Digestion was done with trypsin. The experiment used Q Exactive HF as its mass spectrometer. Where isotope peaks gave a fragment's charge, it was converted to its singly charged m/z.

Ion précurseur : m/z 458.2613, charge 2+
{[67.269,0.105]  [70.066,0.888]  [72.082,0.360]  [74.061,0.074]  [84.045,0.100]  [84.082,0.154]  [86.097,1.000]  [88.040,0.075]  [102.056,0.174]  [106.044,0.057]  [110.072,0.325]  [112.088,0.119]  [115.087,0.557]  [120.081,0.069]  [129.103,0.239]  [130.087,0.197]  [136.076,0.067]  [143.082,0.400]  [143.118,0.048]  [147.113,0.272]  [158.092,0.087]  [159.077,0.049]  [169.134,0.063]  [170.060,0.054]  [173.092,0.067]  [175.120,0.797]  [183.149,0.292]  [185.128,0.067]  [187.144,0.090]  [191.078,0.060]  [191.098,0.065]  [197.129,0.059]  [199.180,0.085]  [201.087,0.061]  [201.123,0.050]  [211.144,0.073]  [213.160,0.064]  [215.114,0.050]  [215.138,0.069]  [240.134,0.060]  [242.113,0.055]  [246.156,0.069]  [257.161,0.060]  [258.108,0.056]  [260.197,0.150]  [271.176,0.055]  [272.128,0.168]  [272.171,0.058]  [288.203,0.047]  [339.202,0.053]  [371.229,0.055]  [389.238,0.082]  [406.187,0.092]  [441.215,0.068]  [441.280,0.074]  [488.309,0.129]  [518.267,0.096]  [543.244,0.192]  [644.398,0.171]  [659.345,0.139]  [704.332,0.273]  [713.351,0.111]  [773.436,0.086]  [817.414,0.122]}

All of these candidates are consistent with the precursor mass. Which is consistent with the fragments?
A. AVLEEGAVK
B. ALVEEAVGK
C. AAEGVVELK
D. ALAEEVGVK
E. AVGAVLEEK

C, that is, AAEGVVELK.

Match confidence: 99%
Interpreted peaks: 86.10 = imm(L/I), 115.09 = a2, 143.08 = b2, 72.08 = imm(V), 147.11 = y1, 129.10 = y1-H2O, 130.09 = y1-NH3, 102.06 = imm(E), 644.40 = y6, 272.13 = b3, 84.08 = imm(K-NH3), 260.20 = y2, 488.31 = y4, 84.05 = imm(E-H2O), 773.44 = y7, 389.24 = y3, 258.11 = int. AEG, 371.23 = y3-H2O